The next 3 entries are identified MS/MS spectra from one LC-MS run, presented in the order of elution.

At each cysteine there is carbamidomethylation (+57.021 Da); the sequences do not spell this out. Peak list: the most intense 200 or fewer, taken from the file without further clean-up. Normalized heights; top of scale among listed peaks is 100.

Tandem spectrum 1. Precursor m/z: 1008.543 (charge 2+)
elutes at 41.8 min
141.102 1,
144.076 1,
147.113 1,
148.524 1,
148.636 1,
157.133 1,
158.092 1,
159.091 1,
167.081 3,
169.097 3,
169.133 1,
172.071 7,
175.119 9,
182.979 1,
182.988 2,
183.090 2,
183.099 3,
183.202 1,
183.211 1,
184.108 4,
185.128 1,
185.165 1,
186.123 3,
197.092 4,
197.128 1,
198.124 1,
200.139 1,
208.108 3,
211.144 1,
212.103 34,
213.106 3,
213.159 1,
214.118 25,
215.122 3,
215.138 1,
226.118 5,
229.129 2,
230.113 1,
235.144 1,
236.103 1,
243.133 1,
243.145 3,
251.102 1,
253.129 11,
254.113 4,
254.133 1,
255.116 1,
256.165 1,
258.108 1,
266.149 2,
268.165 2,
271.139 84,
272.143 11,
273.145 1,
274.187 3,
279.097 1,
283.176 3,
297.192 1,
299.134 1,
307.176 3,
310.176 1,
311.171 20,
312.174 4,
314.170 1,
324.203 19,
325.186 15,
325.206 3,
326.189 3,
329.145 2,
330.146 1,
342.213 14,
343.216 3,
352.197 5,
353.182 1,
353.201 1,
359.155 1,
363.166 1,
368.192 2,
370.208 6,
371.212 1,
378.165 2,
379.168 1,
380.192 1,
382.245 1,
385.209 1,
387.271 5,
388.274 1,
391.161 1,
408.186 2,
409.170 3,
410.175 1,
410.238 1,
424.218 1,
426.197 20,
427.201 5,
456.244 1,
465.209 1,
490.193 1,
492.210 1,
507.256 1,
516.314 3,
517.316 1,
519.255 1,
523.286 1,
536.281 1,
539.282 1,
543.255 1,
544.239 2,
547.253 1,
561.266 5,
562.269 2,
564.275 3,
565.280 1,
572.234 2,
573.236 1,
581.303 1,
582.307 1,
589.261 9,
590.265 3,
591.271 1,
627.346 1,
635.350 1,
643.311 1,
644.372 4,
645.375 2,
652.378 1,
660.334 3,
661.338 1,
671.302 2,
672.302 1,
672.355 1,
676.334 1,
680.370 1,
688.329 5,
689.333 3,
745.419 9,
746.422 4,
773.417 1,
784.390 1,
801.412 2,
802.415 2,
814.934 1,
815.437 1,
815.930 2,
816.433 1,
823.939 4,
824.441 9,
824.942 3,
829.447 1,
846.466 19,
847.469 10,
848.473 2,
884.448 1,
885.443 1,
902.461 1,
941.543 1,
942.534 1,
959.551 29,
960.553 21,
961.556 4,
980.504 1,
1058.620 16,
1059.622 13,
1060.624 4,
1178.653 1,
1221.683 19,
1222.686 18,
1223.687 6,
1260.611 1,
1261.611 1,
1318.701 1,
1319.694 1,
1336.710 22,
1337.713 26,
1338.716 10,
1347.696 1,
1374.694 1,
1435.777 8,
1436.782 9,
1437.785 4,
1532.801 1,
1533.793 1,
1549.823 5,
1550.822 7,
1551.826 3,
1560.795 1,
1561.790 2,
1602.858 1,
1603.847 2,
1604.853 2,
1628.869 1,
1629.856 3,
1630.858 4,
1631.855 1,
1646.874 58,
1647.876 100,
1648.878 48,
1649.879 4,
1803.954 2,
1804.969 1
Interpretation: VNGVPNVDYVLTTQELVR (very strong)
Assigned peaks:
mz,ion
144.08,int. NG-CO
158.09,y1-NH3
169.13,int. VP-CO
172.07,int. NG
175.12,y1
184.11,int. PN-CO
185.17,int. VL-CO
186.12,a2
197.09,b2-NH3
197.13,int. VP
212.10,int. PN
213.11,int. PN M+1
213.16,int. VL
214.12,b2
215.12,b2 M+1
215.14,int. LT
230.11,int. TQ
243.13,int. EL
243.15,a3
251.10,int. DY-CO
253.13,b3-H2O
254.11,b3-NH3
254.13,b3-H2O M+1
255.12,b3-NH3 M+1
258.11,int. QE
271.14,b3
272.14,b3 M+1
273.15,b3 M+2
274.19,y2
279.10,int. DY
311.17,int. VPN
312.17,int. VPN M+1
329.15,int. NVD
330.15,int. NVD M+1
342.21,a4
343.22,a4 M+1
352.20,b4-H2O
353.18,b4-NH3
353.20,b4-H2O M+1
359.16,int. TQE
368.19,int. NGVP
370.21,b4
371.21,b4 M+1
378.17,int. VDY
379.17,int. VDY M+1
387.27,y3
388.27,y3 M+1
410.24,int. VPNV
426.20,int. PNVD
427.20,int. PNVD M+1
492.21,int. NVDY
516.31,y4
517.32,y4 M+1
564.28,b6-NH3
565.28,b6-NH3 M+1
581.30,b6
582.31,b6 M+1
589.26,int. PNVDY
590.27,int. PNVDY M+1
591.27,int. PNVDY M+2
627.35,y5-NH3
644.37,y5
645.38,y5 M+1
652.38,a7
680.37,b7
688.33,int. PNVDYV
689.33,int. PNVDYV M+1
745.42,y6
746.42,y6 M+1
814.93,y14-H2O^2
815.44,y14-H2O^2 M+1
823.94,y14^2
829.45,y7-NH3
846.47,y7
847.47,y7 M+1
848.47,y7 M+2
941.54,y8-H2O
959.55,y8
960.55,y8 M+1
961.56,y8 M+2
1058.62,y9
1059.62,y9 M+1
1060.62,y9 M+2
1221.68,y10
1222.69,y10 M+1
1223.69,y10 M+2
1318.70,y11-H2O
1319.69,y11-NH3
1336.71,y11
1337.71,y11 M+1
1338.72,y11 M+2
1435.78,y12
1436.78,y12 M+1
1437.79,y12 M+2
1532.80,y13-NH3
1533.79,y13-NH3 M+1
1549.82,y13
1550.82,y13 M+1
1551.83,y13 M+2
1628.87,y14-H2O
1629.86,y14-NH3
1630.86,y14-NH3 M+1
1631.86,y14-NH3 M+2
1646.87,y14
1647.88,y14 M+1
1648.88,y14 M+2
1649.88,y14 M+3

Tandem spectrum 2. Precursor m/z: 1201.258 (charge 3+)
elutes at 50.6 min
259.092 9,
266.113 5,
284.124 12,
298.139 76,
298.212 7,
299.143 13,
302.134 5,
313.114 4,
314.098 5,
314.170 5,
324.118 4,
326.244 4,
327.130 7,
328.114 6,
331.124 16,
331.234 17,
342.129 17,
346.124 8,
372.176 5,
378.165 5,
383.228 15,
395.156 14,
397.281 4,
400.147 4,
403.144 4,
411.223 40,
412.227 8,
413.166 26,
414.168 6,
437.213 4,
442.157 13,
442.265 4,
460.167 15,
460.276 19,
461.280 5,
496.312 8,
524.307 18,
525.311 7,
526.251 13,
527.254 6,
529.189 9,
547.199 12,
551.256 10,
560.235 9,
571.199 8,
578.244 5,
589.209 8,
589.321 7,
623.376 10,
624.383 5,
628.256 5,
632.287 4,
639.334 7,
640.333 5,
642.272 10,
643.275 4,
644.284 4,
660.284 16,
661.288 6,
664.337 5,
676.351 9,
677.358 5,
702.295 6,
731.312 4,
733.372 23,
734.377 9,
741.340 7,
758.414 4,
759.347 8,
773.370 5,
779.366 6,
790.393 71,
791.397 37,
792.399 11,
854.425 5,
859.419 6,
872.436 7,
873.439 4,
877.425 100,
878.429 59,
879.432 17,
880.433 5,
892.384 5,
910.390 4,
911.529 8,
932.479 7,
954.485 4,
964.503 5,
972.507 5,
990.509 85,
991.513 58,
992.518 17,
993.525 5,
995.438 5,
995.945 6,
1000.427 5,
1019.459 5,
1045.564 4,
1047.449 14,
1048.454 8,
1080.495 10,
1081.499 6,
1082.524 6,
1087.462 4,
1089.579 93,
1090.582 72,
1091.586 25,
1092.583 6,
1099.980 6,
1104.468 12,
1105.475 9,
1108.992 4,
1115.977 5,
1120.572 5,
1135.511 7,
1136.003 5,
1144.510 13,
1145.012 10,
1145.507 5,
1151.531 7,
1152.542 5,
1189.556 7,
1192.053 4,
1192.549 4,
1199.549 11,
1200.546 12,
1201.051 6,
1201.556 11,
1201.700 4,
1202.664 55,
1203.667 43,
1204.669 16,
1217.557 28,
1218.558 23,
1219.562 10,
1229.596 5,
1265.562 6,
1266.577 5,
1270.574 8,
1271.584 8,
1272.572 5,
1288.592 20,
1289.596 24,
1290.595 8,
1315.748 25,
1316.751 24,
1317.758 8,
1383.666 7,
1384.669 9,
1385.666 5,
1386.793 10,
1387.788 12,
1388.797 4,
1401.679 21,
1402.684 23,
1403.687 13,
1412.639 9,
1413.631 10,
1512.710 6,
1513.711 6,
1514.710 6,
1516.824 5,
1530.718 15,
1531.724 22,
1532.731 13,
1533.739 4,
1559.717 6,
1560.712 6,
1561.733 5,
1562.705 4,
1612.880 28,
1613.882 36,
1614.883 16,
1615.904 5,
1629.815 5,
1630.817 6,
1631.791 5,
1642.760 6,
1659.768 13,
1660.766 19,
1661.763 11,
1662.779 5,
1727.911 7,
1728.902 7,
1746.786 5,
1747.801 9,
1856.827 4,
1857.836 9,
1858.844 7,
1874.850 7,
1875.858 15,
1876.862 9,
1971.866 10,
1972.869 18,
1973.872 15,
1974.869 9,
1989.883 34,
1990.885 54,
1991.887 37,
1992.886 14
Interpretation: EATEFFNAHGIALEESQDPEALIVLSGGSEEIAK (very strong)
Assigned peaks:
mz,ion
259.09,int. EE
284.12,b3-H2O
298.14,int. PEA
298.21,int. IAL
299.14,int. PEA M+1
302.13,b3
313.11,int. SQD-H2O
314.17,int. ALE
324.12,int. DPE-H2O
326.24,int. LIV
328.11,int. EES-H2O
331.12,int. SQD
331.23,y3
342.13,int. DPE
346.12,int. EES
372.18,int. LEE
378.17,int. TEF
397.28,int. ALIV
403.14,int. GSEE
411.22,int. PEAL
412.23,int. PEAL M+1
413.17,b4-H2O
414.17,b4-H2O M+1
442.27,y4-H2O
460.17,int. ESQD
460.28,y4
461.28,y4 M+1
524.31,int. PEALI
525.31,int. PEALI M+1
560.24,b5-H2O
578.24,b5
589.32,y5
623.38,int. PEALIV
624.38,int. PEALIV M+1
676.35,y6
677.36,y6 M+1
733.37,y7
734.38,y7 M+1
758.41,y15^2
773.37,y8-NH3
790.39,y8
791.40,y8 M+1
792.40,y8 M+2
859.42,y9-H2O
877.43,y9
878.43,y9 M+1
879.43,y9 M+2
880.43,y9 M+3
892.38,b8-H2O
910.39,b8
972.51,y10-H2O
990.51,y10
991.51,y10 M+1
992.52,y10 M+2
993.53,y10 M+3
995.44,b18^2
995.95,b18^2 M+1
1019.46,a9
1047.45,b9
1048.45,b9 M+1
1089.58,y11
1090.58,y11 M+1
1091.59,y11 M+2
1092.58,y11 M+3
1099.98,b20-NH3^2
1104.47,b10
1105.48,b10 M+1
1189.56,a11
1199.55,b11-H2O
1200.55,b11-H2O M+1
1201.56,b11-H2O M+2
1217.56,b11
1218.56,b11 M+1
1219.56,b11 M+2
1270.57,b12-H2O
1271.58,b12-H2O M+1
1288.59,b12
1289.60,b12 M+1
1290.60,b12 M+2
1315.75,y13
1316.75,y13 M+1
1317.76,y13 M+2
1383.67,b13-H2O
1384.67,b13-H2O M+1
1385.67,b13-H2O M+2
1386.79,y14
1387.79,y14 M+1
1388.80,y14 M+2
1401.68,b13
1402.68,b13 M+1
1403.69,b13 M+2
1512.71,b14-H2O
1513.71,b14-H2O M+1
1514.71,b14-H2O M+2
1530.72,b14
1531.72,b14 M+1
1532.73,b14 M+2
1533.74,b14 M+3
1612.88,y16
1613.88,y16 M+1
1614.88,y16 M+2
1659.77,b15
1660.77,b15 M+1
1661.76,b15 M+2
1662.78,b15 M+3
1727.91,y17
1728.90,y17 M+1
1746.79,b16
1747.80,b16 M+1
1857.84,b17-NH3
1858.84,b17-NH3 M+1
1874.85,b17
1875.86,b17 M+1
1876.86,b17 M+2
1971.87,b18-H2O
1972.87,b18-NH3
1973.87,b18-NH3 M+1
1974.87,b18-NH3 M+2
1989.88,b18
1990.89,b18 M+1
1991.89,b18 M+2
1992.89,b18 M+3

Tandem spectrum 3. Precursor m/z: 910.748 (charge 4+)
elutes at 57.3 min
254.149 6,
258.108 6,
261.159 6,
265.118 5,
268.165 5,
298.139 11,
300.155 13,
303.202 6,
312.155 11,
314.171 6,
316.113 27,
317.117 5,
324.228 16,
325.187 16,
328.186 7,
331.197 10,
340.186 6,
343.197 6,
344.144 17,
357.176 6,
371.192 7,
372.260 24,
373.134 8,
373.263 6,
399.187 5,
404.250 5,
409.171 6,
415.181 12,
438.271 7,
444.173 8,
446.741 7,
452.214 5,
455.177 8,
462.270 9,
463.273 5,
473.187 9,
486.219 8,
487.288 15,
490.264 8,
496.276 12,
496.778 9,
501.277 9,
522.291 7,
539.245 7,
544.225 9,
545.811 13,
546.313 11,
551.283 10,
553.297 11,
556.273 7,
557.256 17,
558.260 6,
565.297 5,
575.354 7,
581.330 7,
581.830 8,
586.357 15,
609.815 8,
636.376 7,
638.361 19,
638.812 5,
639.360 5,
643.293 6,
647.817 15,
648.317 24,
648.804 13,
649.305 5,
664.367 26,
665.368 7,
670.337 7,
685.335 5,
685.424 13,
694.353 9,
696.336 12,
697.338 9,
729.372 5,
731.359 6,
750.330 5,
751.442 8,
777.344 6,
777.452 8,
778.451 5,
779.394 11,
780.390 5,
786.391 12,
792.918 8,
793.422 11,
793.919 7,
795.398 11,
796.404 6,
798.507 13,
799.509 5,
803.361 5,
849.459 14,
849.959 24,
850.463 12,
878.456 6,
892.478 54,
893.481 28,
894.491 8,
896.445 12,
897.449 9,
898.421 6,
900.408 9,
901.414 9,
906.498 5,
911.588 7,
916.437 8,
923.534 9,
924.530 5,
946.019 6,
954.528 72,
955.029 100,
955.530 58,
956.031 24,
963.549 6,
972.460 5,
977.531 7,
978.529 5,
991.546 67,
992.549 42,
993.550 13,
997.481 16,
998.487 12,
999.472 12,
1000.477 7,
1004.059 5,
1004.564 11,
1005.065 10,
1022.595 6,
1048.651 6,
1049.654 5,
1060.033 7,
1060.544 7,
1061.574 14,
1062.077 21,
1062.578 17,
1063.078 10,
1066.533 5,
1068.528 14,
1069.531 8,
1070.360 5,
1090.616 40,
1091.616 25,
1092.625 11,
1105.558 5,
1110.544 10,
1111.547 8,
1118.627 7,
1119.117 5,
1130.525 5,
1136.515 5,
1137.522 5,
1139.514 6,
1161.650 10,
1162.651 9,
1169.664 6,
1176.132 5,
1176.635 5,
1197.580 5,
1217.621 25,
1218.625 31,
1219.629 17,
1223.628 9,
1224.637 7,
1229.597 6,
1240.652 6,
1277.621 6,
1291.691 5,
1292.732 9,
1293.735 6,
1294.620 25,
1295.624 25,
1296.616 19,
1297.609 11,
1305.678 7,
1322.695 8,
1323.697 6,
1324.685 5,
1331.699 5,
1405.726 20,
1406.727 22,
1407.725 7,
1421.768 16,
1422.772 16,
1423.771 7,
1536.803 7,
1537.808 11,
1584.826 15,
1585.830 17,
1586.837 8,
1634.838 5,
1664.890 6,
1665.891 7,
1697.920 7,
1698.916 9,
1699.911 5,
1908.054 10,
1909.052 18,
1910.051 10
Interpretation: IPEPQVLDVVAEDIDVPILYEDEHIIVVDKPK (strong)
Assigned peaks:
mz,ion
300.16,int. VAE
312.16,int. DVP
314.17,int. DVV
316.11,int. AED
317.12,int. AED M+1
324.23,int. PIL
325.19,int. PQV
328.19,int. VLD
340.19,b3
343.20,int. VDK
344.14,int. DID
372.26,y3
373.26,y3 M+1
415.18,int. VAED
438.27,int. PQVL
452.21,int. PEPQ
473.19,int. EDID
487.29,y4
551.28,int. PEPQV
553.30,int. PQVLD
565.30,b5
586.36,y5
636.38,a6
664.37,b6
665.37,b6 M+1
685.42,y6
731.36,int. PILYED
777.45,b7
778.45,b7 M+1
792.92,y13^2
793.42,y13^2 M+1
793.92,y13^2 M+2
798.51,y7
799.51,y7 M+1
849.46,y14^2
849.96,y14^2 M+1
850.46,y14^2 M+2
892.48,b8
893.48,b8 M+1
894.49,b8 M+2
946.02,y16-NH3^2
954.53,y16^2
955.03,y16^2 M+1
955.53,y16^2 M+2
956.03,y16^2 M+3
963.55,a9
991.55,b9
992.55,b9 M+1
993.55,b9 M+2
1004.06,y17^2
1004.56,y17^2 M+1
1005.07,y17^2 M+2
1048.65,y9
1049.65,y9 M+1
1061.57,y18^2
1062.08,y18^2 M+1
1062.58,y18^2 M+2
1063.08,y18^2 M+3
1090.62,b10
1091.62,b10 M+1
1092.63,b10 M+2
1161.65,b11
1162.65,b11 M+1
1292.73,y11
1293.74,y11 M+1
1405.73,b13
1406.73,b13 M+1
1407.73,b13 M+2
1421.77,y12
1422.77,y12 M+1
1423.77,y12 M+2
1584.83,y13
1585.83,y13 M+1
1586.84,y13 M+2
1634.84,b29^2
1697.92,y14
1698.92,y14 M+1
1699.91,y14 M+2
1908.05,y16
1909.05,y16 M+1
1910.05,y16 M+2

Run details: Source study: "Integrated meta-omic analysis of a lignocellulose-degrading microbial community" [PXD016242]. Conditions of this sample: organism: SEM1b microbial consortium (Ruminiclostridium thermocellum, Coprothermobacter proteolyticus, Methanothermobacter thermautotrophicus and others); material: cells from culture; medium: spruce cellulose medium; time: 13 h. Proteolysis was carried out with trypsin. Spectra were recorded on Q Exactive using HCD fragmentation.